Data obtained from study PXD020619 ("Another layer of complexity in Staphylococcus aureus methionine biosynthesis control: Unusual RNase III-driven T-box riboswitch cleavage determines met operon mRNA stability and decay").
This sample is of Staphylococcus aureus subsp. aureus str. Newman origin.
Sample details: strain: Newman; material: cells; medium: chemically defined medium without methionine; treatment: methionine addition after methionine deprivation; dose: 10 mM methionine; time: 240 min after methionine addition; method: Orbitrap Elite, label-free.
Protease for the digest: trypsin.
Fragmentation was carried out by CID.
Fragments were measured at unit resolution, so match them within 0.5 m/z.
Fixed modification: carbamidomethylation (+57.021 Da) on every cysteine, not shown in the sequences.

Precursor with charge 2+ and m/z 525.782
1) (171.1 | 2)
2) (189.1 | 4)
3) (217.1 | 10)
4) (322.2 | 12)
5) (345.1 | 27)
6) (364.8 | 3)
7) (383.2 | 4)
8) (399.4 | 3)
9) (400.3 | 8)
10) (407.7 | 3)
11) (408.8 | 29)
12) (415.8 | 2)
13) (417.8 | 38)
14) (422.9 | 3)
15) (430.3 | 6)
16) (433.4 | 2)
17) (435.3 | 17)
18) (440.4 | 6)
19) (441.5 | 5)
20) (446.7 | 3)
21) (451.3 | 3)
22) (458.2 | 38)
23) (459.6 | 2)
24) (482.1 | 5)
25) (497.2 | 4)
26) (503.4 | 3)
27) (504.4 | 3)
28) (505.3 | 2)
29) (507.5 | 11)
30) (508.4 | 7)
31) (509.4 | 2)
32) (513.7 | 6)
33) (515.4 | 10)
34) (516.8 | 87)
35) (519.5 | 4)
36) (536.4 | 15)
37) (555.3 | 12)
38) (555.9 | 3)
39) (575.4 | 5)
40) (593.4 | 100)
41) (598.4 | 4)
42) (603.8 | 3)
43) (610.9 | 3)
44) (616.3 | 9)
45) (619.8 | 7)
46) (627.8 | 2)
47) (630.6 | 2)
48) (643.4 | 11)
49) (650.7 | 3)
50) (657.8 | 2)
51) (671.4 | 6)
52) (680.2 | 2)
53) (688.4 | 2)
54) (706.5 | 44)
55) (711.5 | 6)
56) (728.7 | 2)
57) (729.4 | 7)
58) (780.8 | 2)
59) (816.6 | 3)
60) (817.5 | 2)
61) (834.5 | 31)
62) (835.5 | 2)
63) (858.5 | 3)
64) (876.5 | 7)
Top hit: SEQLGTLFR
Assignment confidence: firm, 99%
Modifications: none
Monoisotopic mass: 1049.5506 Da
Intensity explained: 78%
Bond coverage: 7 of 8
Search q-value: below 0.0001
Residues whose order the peaks leave open: S1-E2
Peak assignments:
1) (171.1 | 2) = n/a
2) (189.1 | 4) = a2
3) (217.1 | 10) = b2
4) (322.2 | 12) = y2
5) (345.1 | 27) = b3
6) (364.8 | 3) = n/a
7) (383.2 | 4) = n/a
8) (399.4 | 3) = n/a
9) (400.3 | 8) = n/a
10) (407.7 | 3) = n/a
11) (408.8 | 29) = y7-H2O²⁺
12) (415.8 | 2) = n/a
13) (417.8 | 38) = y7²⁺
14) (422.9 | 3) = n/a
15) (430.3 | 6) = a4
16) (433.4 | 2) = n/a
17) (435.3 | 17) = y3
18) (440.4 | 6) = b4-H2O
19) (441.5 | 5) = n/a
20) (446.7 | 3) = n/a
21) (451.3 | 3) = n/a
22) (458.2 | 38) = b4
23) (459.6 | 2) = n/a
24) (482.1 | 5) = n/a
25) (497.2 | 4) = b5-H2O
26) (503.4 | 3) = n/a
27) (504.4 | 3) = n/a
28) (505.3 | 2) = n/a
29) (507.5 | 11) = n/a
30) (508.4 | 7) = n/a
31) (509.4 | 2) = n/a
32) (513.7 | 6) = n/a
33) (515.4 | 10) = b5
34) (516.8 | 87) = parent-H2O²⁺
35) (519.5 | 4) = n/a
36) (536.4 | 15) = y4
37) (555.3 | 12) = n/a
38) (555.9 | 3) = n/a
39) (575.4 | 5) = y5-H2O
40) (593.4 | 100) = y5
41) (598.4 | 4) = b6-H2O
42) (603.8 | 3) = n/a
43) (610.9 | 3) = n/a
44) (616.3 | 9) = b6
45) (619.8 | 7) = n/a
46) (627.8 | 2) = n/a
47) (630.6 | 2) = n/a
48) (643.4 | 11) = n/a
49) (650.7 | 3) = n/a
50) (657.8 | 2) = n/a
51) (671.4 | 6) = n/a
52) (680.2 | 2) = n/a
53) (688.4 | 2) = y6-H2O
54) (706.5 | 44) = y6
55) (711.5 | 6) = b7-H2O
56) (728.7 | 2) = n/a
57) (729.4 | 7) = b7
58) (780.8 | 2) = n/a
59) (816.6 | 3) = y7-H2O
60) (817.5 | 2) = n/a
61) (834.5 | 31) = y7
62) (835.5 | 2) = y7 M+1
63) (858.5 | 3) = b8-H2O
64) (876.5 | 7) = b8